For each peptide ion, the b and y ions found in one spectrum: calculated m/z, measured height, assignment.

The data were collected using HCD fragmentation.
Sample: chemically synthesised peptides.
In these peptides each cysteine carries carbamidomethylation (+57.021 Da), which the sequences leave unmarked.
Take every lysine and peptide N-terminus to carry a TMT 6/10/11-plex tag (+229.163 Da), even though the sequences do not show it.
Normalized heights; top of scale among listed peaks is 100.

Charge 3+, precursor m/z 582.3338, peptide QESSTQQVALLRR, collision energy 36
    175.119	100 y1
    222.656	3 y3++
    279.198	5 y4++
    314.716	13 y5++
    331.220	6 y2
    358.229	21 b1
    364.250	12 y6++
    428.280	14 y7++
    444.304	11 y3
    487.271	32 b2
    492.309	11 y8++
    542.833	8 y9++
    557.388	16 y4
    574.303	38 b3
    628.425	45 y5
    629.865	31 y11++
    661.335	66 b4
    694.386	21 y12++
    727.494	23 y6
    762.383	58 b5
    785.941	63 b12++
    855.552	14 y7
    890.442	55 b6
    983.611	4 y8
    1018.500	33 b7
    1117.569	7 b8
    1188.606	7 b9
    1301.690	4 b10
    1387.765	1 y12
    1414.774	5 b11

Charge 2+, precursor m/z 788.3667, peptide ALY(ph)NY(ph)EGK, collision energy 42
    301.207	100 b1
    376.276	25 y1
    414.291	55 b2
    433.297	52 y2
    562.340	20 y3
    657.321	16 b3
    771.364	17 b4
    805.369	7 y4
    919.412	8 y5
    1014.394	3 b5
    1143.436	2 b6
    1162.442	2 y6
    1200.458	1 b7
    1275.526	2 y7

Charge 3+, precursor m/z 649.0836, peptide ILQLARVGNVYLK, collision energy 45
    343.254	75 b1
    376.276	90 y1
    456.338	57 b2
    462.813	10 b6++
    489.360	54 y2
    540.858	2 b8++
    584.397	100 b3
    589.366	4 y8++
    597.880	22 b9++
    624.885	5 y9++
    647.414	9 b10++
    652.423	51 y3
    681.427	5 y10++
    697.481	51 b4
    728.945	8 b11++
    745.456	6 y11++
    751.492	15 y4
    768.518	30 b5
    801.998	12 y12++
    865.534	7 y5
    922.556	22 y6
    924.619	5 b6
    1021.624	13 y7
    1177.725	10 y8
    1194.752	5 b9
    1293.820	2 b10
    1361.847	1 y10
    1456.884	2 b11

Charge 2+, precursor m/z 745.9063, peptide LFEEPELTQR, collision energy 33
    175.119	69 y1
    303.178	11 y2
    343.254	100 b1
    404.225	10 y3
    490.323	32 b2
    517.309	51 y4
    619.365	49 b3
    646.352	2 y5
    743.405	89 y6
    748.408	92 b4
    845.461	3 b5
    872.447	24 y7
    974.503	36 b6
    1001.490	15 y8
    1087.587	11 b7
    1148.558	35 y9
    1188.635	5 b8
    1316.694	7 b9

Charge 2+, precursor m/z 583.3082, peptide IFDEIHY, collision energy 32
    319.140	47 y2
    343.254	6 b1
    432.224	5 y3
    490.323	3 b2
    492.771	22 b6++
    561.267	2 y4
    605.350	29 b3
    734.392	100 b4
    823.362	1 y6
    847.476	90 b5

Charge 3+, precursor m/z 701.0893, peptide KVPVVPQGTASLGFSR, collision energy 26
    175.119	1 y1
    294.218	2 b1++
    343.752	13 b2++
    441.812	25 b4++
    466.241	2 y4
    491.347	100 b5++
    539.873	1 b6++
    560.791	50 y11++
    579.325	2 y5
    587.428	2 b1
    603.902	8 b7++
    610.325	4 y12++
    632.413	3 b8++
    666.357	3 y6
    682.937	4 b9++
    708.386	1 y14++
    718.456	3 b10++
    737.394	3 y7
    761.971	2 b11++
    838.442	2 y8
    847.024	1 b13++
    882.618	5 b4
    895.463	9 y9
    981.686	22 b5
    1023.522	3 y10
    1120.575	36 y11
    1219.643	4 y12
    1415.764	4 y14

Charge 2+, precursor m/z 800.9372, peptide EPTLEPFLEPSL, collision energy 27
    219.134	9 y2
    316.187	100 y3
    359.213	4 b1
    445.229	5 y4
    670.397	6 b4
    799.440	41 b5
    802.435	6 y7
    1043.561	15 b7
    1044.561	4 y9
    1156.645	14 b8
    1285.688	78 b9

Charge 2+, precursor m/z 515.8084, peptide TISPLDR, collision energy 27
    175.119	100 y1
    290.146	2 y2
    331.218	11 b1
    444.302	12 b2
    500.283	4 y4
    531.334	27 b3
    587.315	7 y5
    700.399	8 y6
    741.471	14 b5
    856.498	54 b6

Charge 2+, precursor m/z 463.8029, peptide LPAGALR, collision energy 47
    175.119	100 y1
    288.203	8 y2
    343.254	64 b1
    416.262	7 y4
    440.307	3 b2
    487.299	11 y5
    511.344	9 b3
    568.366	33 b4
    584.352	34 y6
    639.403	13 b5

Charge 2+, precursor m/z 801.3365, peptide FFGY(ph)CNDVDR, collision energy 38
    175.119	100 y1
    290.146	13 y2
    377.239	44 b1
    389.214	63 y3
    504.241	6 y4
    524.307	18 b2
    581.328	21 b3
    618.284	4 y5
    778.315	4 y6
    824.358	19 b4
    984.389	4 b5
    1021.344	3 y7
    1078.366	9 y8
    1098.432	3 b6
    1213.459	19 b7
    1225.434	10 y9
    1427.554	11 b9